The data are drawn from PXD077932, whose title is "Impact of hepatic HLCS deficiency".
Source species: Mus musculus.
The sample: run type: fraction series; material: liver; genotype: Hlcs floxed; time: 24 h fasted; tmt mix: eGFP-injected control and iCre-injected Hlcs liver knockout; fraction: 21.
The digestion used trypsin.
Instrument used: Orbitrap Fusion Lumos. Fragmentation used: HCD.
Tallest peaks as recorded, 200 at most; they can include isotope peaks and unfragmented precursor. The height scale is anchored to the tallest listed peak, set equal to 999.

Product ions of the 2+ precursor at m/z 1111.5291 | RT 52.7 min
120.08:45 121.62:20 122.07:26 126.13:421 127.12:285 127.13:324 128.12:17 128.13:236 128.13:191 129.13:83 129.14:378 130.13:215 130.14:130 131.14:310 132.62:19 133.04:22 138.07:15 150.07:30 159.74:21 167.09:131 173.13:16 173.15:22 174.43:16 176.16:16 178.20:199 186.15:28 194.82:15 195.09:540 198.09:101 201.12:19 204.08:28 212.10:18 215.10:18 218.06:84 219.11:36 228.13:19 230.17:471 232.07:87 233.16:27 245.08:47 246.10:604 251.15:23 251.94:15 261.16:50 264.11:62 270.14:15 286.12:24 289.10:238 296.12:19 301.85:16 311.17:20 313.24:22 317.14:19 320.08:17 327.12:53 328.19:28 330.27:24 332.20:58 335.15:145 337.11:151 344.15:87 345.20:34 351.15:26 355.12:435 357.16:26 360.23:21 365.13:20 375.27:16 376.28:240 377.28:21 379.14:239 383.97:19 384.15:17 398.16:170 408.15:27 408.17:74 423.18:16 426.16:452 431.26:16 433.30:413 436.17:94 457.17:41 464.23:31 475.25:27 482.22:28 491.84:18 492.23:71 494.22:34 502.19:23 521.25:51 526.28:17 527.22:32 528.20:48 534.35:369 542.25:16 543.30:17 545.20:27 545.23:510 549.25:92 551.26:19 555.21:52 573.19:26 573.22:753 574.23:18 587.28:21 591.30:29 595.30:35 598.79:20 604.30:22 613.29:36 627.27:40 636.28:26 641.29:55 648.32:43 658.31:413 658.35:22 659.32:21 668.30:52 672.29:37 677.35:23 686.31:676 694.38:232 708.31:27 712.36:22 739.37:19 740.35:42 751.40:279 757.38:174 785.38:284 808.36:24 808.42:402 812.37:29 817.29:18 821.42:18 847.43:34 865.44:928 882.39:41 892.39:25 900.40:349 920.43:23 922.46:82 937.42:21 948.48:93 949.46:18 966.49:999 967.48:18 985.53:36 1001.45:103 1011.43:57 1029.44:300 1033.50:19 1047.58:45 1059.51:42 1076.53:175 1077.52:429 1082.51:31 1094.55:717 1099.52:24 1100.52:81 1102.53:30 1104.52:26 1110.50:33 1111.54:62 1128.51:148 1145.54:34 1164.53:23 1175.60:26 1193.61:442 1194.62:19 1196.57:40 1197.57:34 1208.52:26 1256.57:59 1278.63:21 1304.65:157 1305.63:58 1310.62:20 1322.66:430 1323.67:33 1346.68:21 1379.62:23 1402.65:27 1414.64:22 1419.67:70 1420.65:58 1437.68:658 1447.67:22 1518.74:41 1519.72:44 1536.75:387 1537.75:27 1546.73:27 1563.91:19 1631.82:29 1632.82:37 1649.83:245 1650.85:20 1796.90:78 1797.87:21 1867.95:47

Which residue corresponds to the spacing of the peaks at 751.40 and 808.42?
The separation is 57.02, consistent with glycine (G) at residue mass 57.02.

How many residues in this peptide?
Length: 19 residues.

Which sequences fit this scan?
{"HGC[Carbamidomethyl]AFLVDEVQTGGGC[Carbamidomethyl]TGK[TMT6plex]": "99%"}

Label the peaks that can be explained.
- imm. F, 120.08
- reporter ion, 126.13
- reporter ion, 127.12
- reporter ion, 127.13
- reporter ion, 128.12
- reporter ion, 128.13
- reporter ion, 128.13
- reporter ion, 129.13
- reporter ion, 129.14
- reporter ion, 130.13
- reporter ion, 130.14
- reporter ion, 131.14
- imm. C(cam), 133.04
- a2, 167.09
- b2, 195.09
- int C[Carbamidomethyl]A-28, 204.08
- int VD, 215.10
- int GC[Carbamidomethyl], 218.06
- int AF, 219.11
- int VQ, 228.13
- whole tag, 230.17
- int C[Carbamidomethyl]A, 232.07
- int FL-28, 233.16
- int DE, 245.08
- int FL, 261.16
- int GC[Carbamidomethyl]A, 289.10
- a3, 327.12
- int LVD, 328.19
- int AFL, 332.20
- b3-18, 337.11
- int VDE, 344.15
- b3, 355.12
- int FLV, 360.23
- y1, 376.28
- y1 isotope, 377.28
- int C[Carbamidomethyl]AF, 379.14
- a4, 398.16
- b4-18, 408.15
- b4, 426.16
- int AFLV, 431.26
- y2, 433.30
- int GC[Carbamidomethyl]AF, 436.17
- int FLVD, 475.25
- int C[Carbamidomethyl]AFL, 492.23
- y3, 534.35
- a5, 545.23
- b5-18, 555.21
- b5, 573.22
- b5 isotope, 574.23
- a6, 658.31
- a6 isotope, 659.32
- b6-18, 668.30
- y4-17, 677.35
- b6, 686.31
- y4, 694.38
- y5, 751.40
- a7, 757.38
- b7, 785.38
- y6, 808.42
- y7-18, 847.43
- y7, 865.44
- b8-18, 882.39
- b8, 900.40
- y8-18, 948.48
- y8-17, 949.46
- y8, 966.49
- a9, 1001.45
- b9-18, 1011.43
- b9, 1029.44
- y9-18, 1076.53
- y9-17, 1077.52
- y9, 1094.55
- a10, 1100.52
- prec-18^2+, 1102.53
- b10, 1128.51
- y10-18, 1175.60
- y10, 1193.61
- y10 isotope, 1194.62
- b11, 1256.57
- y11-18, 1304.65
- y11-17, 1305.63
- y11, 1322.66
- y11 isotope, 1323.67
- b13, 1414.64
- y12-18, 1419.67
- y12-17, 1420.65
- y12, 1437.68
- y13-18, 1518.74
- y13-17, 1519.72
- y13, 1536.75
- y13 isotope, 1537.75
- y14-18, 1631.82
- y14-17, 1632.82
- y14, 1649.83
- y15, 1796.90
- y16, 1867.95

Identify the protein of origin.
4-aminobutyrate aminotransferase, mitochondrial (Abat, P61922), residues 319 to 337.

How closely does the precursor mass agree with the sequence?
Using the theoretical m/z of 1111.5302, one obtains an error of -1.0 ppm.

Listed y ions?
y1, y2, y3, y4, y5, y6, y7, y8, y9, y10, y11, y12, y13, y14, y15 and y16.